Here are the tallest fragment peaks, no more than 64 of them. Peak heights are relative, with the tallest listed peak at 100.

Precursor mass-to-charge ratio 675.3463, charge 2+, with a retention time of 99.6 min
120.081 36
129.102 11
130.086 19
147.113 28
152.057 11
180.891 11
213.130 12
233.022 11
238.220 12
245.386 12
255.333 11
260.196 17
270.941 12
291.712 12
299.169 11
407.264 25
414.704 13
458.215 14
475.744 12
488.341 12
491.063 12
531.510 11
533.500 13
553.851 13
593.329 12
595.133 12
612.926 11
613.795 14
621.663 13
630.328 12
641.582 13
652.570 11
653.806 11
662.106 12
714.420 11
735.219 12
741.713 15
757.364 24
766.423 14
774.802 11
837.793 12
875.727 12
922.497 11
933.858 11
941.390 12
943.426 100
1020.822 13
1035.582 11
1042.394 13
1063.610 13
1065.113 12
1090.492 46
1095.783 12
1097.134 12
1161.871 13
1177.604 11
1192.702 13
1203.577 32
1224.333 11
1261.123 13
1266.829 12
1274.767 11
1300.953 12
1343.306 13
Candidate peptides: {"RWDLADADFLK": "99%"}
Molecular formula: C62H92N16O18
Calculated mass: 1348.6776 Da
Error: +0.4 ppm
Bonds covered: 6 of 10
Observed mass: 1348.678 Da
Residues the ladder does not order: R1-D3, L4-D6
Interpreted peaks:
b8 943.426
b9 1090.492
imm(F) 120.081
b10 1203.577
y1 147.113
y3 407.264
b6 757.364
y1-NH3 130.086
y2 260.196
b3 458.215
b7^2+ 414.704
y5 593.329
y1-H2O 129.102

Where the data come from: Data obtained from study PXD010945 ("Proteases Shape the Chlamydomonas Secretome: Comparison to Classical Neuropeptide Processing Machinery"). The sample was obtained from Chlamydomonas reinhardtii. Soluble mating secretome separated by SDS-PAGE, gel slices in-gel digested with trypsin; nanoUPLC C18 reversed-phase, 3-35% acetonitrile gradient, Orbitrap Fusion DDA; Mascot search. For digestion, trypsin was used. Spectra from Orbitrap Fusion.